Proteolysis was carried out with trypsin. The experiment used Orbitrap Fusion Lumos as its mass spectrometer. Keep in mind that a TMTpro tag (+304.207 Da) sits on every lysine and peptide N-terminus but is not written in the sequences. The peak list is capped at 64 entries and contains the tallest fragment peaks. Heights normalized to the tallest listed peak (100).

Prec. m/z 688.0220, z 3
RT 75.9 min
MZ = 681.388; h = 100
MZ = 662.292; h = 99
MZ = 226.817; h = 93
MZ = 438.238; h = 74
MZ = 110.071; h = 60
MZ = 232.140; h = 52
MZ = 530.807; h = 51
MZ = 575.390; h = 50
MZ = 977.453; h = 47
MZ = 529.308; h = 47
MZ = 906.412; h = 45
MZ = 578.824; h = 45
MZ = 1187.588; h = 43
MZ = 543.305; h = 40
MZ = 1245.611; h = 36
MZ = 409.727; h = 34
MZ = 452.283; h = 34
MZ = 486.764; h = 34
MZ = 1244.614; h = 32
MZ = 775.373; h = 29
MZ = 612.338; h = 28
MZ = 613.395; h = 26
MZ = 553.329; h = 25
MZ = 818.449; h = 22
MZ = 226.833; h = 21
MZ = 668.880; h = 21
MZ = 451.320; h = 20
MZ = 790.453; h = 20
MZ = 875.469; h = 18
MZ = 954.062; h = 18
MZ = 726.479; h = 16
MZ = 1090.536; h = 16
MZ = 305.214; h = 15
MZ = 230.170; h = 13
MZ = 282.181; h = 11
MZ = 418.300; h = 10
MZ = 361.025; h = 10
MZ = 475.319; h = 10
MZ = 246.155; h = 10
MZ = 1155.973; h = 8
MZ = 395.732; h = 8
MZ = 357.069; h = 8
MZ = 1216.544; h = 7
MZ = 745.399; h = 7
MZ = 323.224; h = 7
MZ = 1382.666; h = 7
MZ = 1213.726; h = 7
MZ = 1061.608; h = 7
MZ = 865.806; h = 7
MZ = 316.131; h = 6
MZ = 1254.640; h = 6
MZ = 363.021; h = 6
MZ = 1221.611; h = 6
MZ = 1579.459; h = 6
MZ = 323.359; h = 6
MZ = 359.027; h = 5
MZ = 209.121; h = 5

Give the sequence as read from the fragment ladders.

Neutral mass 2061.044 Da (precursor m/z 688.0220, 3+).

y series, read from the C-terminus, starting from water plus a proton (19.018):
y2 232.140: +213.122 = possibly G + R, or N + V
y(n) 662.292: +430.152 = a gap of unknown composition
y(n) 775.373: +113.081 = L/I
y(n) 906.412: +131.039 = M
y(n) 977.453: +71.041 = A
y(n) 1090.536: +113.083 = L/I
y(n) 1187.588: +97.052 = P
y(n) 1244.614: +57.026 = G
Going from the last y ion to the whole peptide (MH+): 817.44 = a gap of unknown composition

b series, N-terminal end first, starting from the mass of a proton (1.007):
b1 452.283: +451.276 = F with the terminal +304.21
b2 553.329: +101.046 = T
b3 681.388: +128.059 = Q
b4 818.449: +137.061 = H
b5 875.469: +57.020 = G

These singly charged ions give only part of the sequence: FTQHGPLAML{430.152}{213.122}. I and L are not distinguished.

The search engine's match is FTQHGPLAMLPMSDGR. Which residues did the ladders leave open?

PMSD accounts for the 430.152 gap (calc. 430.152).
GR accounts for the 213.122 gap (calc. 213.123).
The whole peptide comes to 2061.046 Da, against 2061.044 measured.

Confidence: almost certain
What each peak is:
- y2 +GR, 232.14
- y6, 662.29
- y7 +L, 775.37
- y8 +M, 906.41
- y9 +A, 977.45
- y10 +L, 1090.54
- y11 +P, 1187.59
- y12 +G, 1244.61
- b1 +F, 452.28
- b2 +T, 553.33
- b3 +Q, 681.39
- b4 +H, 818.45
- b4++, 409.73
- b5 +G, 875.47
- b5++, 438.24
- b6++ +P, 486.76
- b7++ +L, 543.31
- b8++ +A, 578.82
- a4, 790.45
- int(PLA), 282.18
- int(PMS), 316.13
- Imm-H, 110.07
- whole tag, 305.21
- y12 isotope, 1245.61